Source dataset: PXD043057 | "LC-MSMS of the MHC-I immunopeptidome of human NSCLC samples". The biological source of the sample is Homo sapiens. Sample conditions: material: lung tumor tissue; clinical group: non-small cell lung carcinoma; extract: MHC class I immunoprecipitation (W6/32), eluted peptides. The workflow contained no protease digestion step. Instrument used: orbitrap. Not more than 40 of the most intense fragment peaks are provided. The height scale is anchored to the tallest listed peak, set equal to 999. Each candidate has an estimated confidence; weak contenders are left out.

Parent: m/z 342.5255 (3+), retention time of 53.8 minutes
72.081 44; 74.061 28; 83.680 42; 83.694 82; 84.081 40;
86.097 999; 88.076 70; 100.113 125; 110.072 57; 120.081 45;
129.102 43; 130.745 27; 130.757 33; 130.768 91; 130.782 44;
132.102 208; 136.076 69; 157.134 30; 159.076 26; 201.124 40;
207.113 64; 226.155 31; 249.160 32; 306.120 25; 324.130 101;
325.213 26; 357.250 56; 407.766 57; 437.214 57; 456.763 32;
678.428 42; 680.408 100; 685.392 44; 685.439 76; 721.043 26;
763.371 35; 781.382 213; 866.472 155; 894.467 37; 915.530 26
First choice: GEHLKTDLL [0.99]
Mods: none; Calculated mass: 1024.5553 Da; Mass error: -0.6 ppm; Matched intensity: 59%; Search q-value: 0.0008; Species: Homo sapiens; Order not shown by the fragments: G1-H3, K5-D7
Fragment ions: {"74.061": "T immonium", "84.081": "K-NH3 immonium", "86.097": "L/I immonium", "110.072": "H immonium", "132.102": "y(1)", "159.076": "a(2)", "306.120": "b(3)-H2O", "324.130": "b(3)", "437.214": "b(4)", "763.371": "b(7)-H2O", "781.382": "b(7)", "866.472": "a(8)", "894.467": "b(8)"}